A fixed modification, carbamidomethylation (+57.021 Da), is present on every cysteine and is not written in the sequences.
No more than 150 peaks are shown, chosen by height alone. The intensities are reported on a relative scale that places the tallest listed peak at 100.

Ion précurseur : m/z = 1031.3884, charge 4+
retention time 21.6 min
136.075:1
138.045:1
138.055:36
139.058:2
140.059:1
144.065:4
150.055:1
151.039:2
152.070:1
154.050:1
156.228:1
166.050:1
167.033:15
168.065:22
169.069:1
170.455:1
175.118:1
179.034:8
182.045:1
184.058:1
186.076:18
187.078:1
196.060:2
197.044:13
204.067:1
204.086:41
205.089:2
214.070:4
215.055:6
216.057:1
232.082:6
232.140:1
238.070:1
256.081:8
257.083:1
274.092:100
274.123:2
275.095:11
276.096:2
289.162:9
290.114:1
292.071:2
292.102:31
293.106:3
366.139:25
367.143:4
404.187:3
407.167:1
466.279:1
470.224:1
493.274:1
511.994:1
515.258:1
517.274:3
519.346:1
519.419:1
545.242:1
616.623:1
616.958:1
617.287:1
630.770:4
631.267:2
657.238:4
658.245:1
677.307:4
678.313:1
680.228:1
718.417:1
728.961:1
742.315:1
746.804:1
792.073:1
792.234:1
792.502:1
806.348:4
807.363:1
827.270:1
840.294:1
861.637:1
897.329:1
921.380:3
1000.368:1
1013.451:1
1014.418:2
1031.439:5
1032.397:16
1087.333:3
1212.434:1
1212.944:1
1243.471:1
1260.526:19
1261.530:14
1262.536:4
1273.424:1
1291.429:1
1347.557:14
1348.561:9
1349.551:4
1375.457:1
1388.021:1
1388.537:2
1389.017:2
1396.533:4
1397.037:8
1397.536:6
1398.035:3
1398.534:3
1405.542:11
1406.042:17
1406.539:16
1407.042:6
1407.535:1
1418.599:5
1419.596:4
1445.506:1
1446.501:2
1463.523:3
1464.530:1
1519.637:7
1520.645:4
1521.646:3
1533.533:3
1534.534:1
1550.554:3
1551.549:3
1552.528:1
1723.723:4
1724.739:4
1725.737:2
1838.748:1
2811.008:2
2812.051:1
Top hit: GSYTCECNDGFTASPNQDECLDNR, carrying O-linked sugar of composition HexNAc2Hex2NeuAc2 (+1312.455 Da) at an undetermined site
Est. probability: 0.90
Alternative assignments: none
Measured neutral mass: 4121.524 Da
Peak annotations:
175.118  y1
289.162  y2
404.187  y3
517.274  y4
677.307  y5
806.348  y6
921.380  y7
1260.526  y10
630.770  y10 2+
1347.557  y11
1418.599  y12
1519.637  y13
1723.723  y15
1838.748  y16
1087.333  b9
1291.429  b11
1463.523  b13
1550.554  b14
1243.471  y21-NH3 2+
1273.424  b11-H2O
1445.506  b13-H2O
1446.501  b13-NH3
1533.533  b14-NH3
138.055  HexNAc fragment oxonium
144.065  HexNAc fragment oxonium
168.065  HexNAc-2H2O oxonium
186.076  HexNAc-H2O oxonium
204.086  HexNAc oxonium
274.092  NeuAc-H2O oxonium
292.102  NeuAc oxonium
366.139  HexHexNAc oxonium
657.238  HexHexNAcNeuAc oxonium
1405.542  Y0 2+
274.123  int(CL)
139.058  HexNAc fragment oxonium M+1
169.069  HexNAc-2H2O oxonium M+1
187.078  HexNAc-H2O oxonium M+1
205.089  HexNAc oxonium M+1
275.095  NeuAc-H2O oxonium M+1
276.096  NeuAc-H2O oxonium M+2
293.106  NeuAc oxonium M+1
367.143  HexHexNAc oxonium M+1
631.267  y10 2+ M+1
658.245  HexHexNAcNeuAc oxonium M+1
678.313  y5 M+1
1261.530  y10 M+1
1262.536  y10 M+2
1348.561  y11 M+1
1406.042  Y0 2+ M+1
1406.539  Y0 2+ M+2
1407.042  Y0 2+ M+3
1419.596  y12 M+1
1464.530  b13 M+1
1520.645  y13 M+1
1521.646  y13 M+2
1534.534  b14-NH3 M+1
1551.549  b14 M+1
1724.739  y15 M+1
1725.737  y15 M+2

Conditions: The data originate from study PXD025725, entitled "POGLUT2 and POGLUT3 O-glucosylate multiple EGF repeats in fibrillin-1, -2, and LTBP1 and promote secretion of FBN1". This sample is of Homo sapiens origin. Purified proteins reduced (TCEP/urea), alkylated with iodoacetamide, trypsin digested, ZipTip C18 desalted; nano-LC on EasySpray PepMap C18, 30 min gradient, Q Exactive positive mode, top-10 HCD DDA. Sample details: strain: HEK293T; material: recombinant protein purified from conditioned medium; genotype: POGLUT2 and POGLUT3 double knockout; protein: FBN1 C-terminal fragment. The protein sample was treated with trypsin for digestion. Mass spectrometer: Q Exactive. Fragmentation method: HCD.